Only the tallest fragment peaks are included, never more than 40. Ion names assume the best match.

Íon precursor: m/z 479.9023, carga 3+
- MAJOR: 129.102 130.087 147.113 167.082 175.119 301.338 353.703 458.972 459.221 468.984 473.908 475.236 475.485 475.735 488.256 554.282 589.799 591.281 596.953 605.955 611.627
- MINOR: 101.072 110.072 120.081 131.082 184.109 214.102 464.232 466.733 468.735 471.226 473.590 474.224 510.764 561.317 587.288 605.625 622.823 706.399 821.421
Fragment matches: 101.07 (a1), 120.08 (immonium F), 129.10 (y1-H2O), 130.09 (y1-NH3), 147.11 (y1), 353.70 (y6²⁺), 466.73 (y8-NH3²⁺), 474.22 (parent-NH3³⁺), 510.76 (y9²⁺), 554.28 (y10²⁺), 589.80 (y11²⁺), 706.40 (y6), 821.42 (y7)
Match: QMASAQDARFGQK 99%
Monoisotopic mass: 1436.6830 Da
Precursor error: +1.4 ppm
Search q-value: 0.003
Termini: one end was not made by the enzyme
Stretches of unproven order: Q1-M2, A5-Q6, A8-Q12

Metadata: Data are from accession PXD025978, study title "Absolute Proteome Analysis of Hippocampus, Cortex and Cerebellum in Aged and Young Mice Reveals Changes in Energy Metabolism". Species of origin: Mus musculus. Conditions of this sample: strain: C57BL/10J; extract: SDS lysate, MED FASP LysC and trypsin digest. Proteins were digested with trypsin. Instrument: Q Exactive HF; fragmentation: HCD.